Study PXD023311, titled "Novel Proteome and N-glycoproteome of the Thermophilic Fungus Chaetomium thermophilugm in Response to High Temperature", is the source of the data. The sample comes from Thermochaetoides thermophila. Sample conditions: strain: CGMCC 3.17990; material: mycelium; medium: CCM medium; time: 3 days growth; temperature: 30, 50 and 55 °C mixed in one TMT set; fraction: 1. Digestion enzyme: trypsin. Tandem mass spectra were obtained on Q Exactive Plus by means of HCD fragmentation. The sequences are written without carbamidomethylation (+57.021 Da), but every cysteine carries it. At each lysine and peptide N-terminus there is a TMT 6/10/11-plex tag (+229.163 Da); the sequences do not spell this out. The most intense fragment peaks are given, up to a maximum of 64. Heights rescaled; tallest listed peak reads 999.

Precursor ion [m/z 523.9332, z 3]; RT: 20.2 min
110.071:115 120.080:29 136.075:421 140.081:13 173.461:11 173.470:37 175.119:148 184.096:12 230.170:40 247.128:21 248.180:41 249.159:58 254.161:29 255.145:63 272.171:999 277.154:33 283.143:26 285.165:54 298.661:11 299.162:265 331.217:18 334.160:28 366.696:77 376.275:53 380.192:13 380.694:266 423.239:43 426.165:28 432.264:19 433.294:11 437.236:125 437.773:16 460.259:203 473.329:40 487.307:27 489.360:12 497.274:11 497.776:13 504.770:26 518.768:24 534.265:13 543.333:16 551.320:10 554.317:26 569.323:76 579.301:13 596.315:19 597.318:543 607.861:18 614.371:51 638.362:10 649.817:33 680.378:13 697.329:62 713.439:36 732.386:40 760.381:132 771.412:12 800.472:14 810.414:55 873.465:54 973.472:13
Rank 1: TEHYLYFDPR
Probability: 99%
Runners-up: -
Modifications: only the fixed ones | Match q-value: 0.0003 | Observed mass: 1568.778 Da
Fragment matches: [(110.071, "imm(H)"), (120.080, "imm(F)"), (136.075, "imm(Y)"), (175.119, "y(1)"), (230.170, "whole tag"), (249.159, "internal-YL-CO"), (254.161, "y(2)-H2O"), (255.145, "y(2)-NH3"), (272.171, "y(2)"), (277.154, "internal-YL"), (299.162, "b(3)(2+)"), (331.217, "b(1)"), (380.694, "b(4)(2+)"), (426.165, "internal-YFD"), (432.264, "a(2)"), (437.236, "b(5)(2+)"), (460.259, "b(2)"), (518.768, "b(6)(2+)"), (534.265, "y(4)"), (569.323, "a(3)"), (597.318, "b(3)"), (649.817, "b(8)(2+)"), (697.329, "y(5)"), (732.386, "a(4)"), (760.381, "b(4)"), (810.414, "y(6)"), (873.465, "b(5)"), (973.472, "y(7)")]